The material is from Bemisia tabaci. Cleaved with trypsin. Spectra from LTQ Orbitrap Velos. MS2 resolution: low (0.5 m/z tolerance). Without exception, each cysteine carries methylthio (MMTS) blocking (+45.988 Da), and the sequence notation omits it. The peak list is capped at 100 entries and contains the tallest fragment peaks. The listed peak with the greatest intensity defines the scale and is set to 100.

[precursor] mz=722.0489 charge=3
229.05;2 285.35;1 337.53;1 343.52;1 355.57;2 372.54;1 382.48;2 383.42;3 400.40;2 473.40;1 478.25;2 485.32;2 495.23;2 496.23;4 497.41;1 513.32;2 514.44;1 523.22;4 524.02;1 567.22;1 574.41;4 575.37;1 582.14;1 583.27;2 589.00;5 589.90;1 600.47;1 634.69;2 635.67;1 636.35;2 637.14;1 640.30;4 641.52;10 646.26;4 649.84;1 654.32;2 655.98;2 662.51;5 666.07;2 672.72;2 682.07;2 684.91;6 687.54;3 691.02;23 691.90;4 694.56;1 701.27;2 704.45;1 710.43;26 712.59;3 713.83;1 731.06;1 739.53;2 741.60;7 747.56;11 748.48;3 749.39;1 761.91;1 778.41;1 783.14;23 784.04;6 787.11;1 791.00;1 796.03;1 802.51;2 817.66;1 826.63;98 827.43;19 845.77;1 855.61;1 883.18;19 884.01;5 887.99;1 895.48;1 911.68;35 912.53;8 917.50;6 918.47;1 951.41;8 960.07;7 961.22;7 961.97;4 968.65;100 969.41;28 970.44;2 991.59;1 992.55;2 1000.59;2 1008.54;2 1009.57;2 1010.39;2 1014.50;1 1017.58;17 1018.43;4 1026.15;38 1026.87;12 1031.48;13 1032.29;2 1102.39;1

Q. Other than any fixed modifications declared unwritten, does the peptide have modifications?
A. The answer is no.

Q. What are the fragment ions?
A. 574.41 is y5 | 687.54 is y6 +I | 917.50 is y8 +DD | 662.51 is y11++ +FMK | 691.02 is y12++ +G | 747.56 is y13++ +L | 783.14 is y14++ +A | 826.63 is y15++ +S | 883.18 is y16++ +L | 911.68 is y17++ +G | 968.65 is y18++ +N | 1026.15 is y19++ +D | 513.32 is b5 | 1009.57 is b19++ | 496.23 is b5-NH3 | 497.41 is b5-NH3 isotope | 514.44 is b5 isotope | 575.37 is y5 isotope | 918.47 is y8 isotope

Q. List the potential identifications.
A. IDNGLSALGFMKDDITNLVK - 0.99